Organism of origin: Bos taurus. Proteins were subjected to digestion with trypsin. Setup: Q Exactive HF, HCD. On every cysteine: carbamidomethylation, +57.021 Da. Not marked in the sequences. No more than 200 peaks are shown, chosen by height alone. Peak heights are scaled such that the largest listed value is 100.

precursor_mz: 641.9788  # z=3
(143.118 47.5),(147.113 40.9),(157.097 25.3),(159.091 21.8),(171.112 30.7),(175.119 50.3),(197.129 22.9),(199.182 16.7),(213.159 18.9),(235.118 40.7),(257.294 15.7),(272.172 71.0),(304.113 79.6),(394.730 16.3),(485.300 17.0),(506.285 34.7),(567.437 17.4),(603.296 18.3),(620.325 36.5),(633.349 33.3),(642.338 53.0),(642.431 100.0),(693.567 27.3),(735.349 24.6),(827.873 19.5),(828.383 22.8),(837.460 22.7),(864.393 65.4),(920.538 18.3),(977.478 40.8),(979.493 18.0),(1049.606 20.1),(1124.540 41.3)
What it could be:
1. VGIEDASQFIEDNPHPR (99%)
Mods: none
Calculated monoisotopic mass: 1922.9123 Da
Source protein: WD repeat-containing protein 35 (WDR35, A0A3Q1LWP8)
Organism: Bos taurus
Assigned peaks:
y1: 175.119
y2: 272.172
y4: 506.285
y5: 620.325
y6: 735.349
y7: 864.393
y8: 977.478
y9: 1124.540
y14 2+: 827.873
b2: 157.097
y5-NH3: 603.296
int GI-CO: 143.118
int GI: 171.112
int PH: 235.118
y14 2+ 13C: 828.383